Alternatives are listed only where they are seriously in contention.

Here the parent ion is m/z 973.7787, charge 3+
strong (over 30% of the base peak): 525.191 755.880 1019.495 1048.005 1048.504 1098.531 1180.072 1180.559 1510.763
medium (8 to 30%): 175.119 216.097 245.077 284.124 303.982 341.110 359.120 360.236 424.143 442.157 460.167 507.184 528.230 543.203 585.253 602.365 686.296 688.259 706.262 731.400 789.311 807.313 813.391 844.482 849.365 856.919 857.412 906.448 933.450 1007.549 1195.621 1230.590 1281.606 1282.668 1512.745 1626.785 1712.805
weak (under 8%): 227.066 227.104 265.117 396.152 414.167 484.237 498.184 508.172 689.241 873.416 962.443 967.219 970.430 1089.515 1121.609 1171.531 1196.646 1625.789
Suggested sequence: EDNTTYTGPEVSDPMSSTYIEELGKR (99%)
Modifications: none | Precursor mass error: +0.5 ppm | Intensity explained: 71% | Bond coverage: 19 of 25 | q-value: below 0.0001 | Precursor neutral mass: 2918.314 Da | Order taken from the database: E1-D2, P9-E10, P14-M15, S17-T18, E22-L23, G24-K25
Assignments:
- 175.119: y1
- 360.236: y3
- 602.365: y5
- 731.400: y6
- 844.482: y7
- 1007.549: y8
- 1195.621: y10
- 1282.668: y11
- 1510.763: y13
- 755.880: y13(2+)
- 1625.789: y14
- 813.391: y14(2+)
- 1712.805: y15
- 856.919: y15(2+)
- 906.448: y16(2+)
- 1019.495: y18(2+)
- 1048.005: y19(2+)
- 1098.531: y20(2+)
- 1180.072: y21(2+)
- 1230.590: y22(2+)
- 245.077: b2
- 359.120: b3
- 460.167: b4
- 962.443: y17-NH3(2+)
- 1089.515: y20-H2O(2+)
- 1171.531: y21-NH3(2+)
- 227.066: b2-H2O
- 341.110: b3-H2O
- 442.157: b4-H2O
- 543.203: b5-H2O
- 706.262: b6-H2O
- 807.313: b7-H2O
- 216.097: internal-NT
- 227.104: internal-PE
- 265.117: internal-TY
- 284.124: internal-GPE
- 528.230: internal-PEVSD
- 1048.504: y19(2+) M+1
- 1626.785: y14 M+1

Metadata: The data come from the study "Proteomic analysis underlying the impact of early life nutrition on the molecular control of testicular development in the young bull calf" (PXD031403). In terms of species, the sample is from Bos taurus. Sample conditions: material: testes parenchyma. Enzyme: trypsin. For these measurements the instrument was Q Exactive and fragmentation was done by HCD.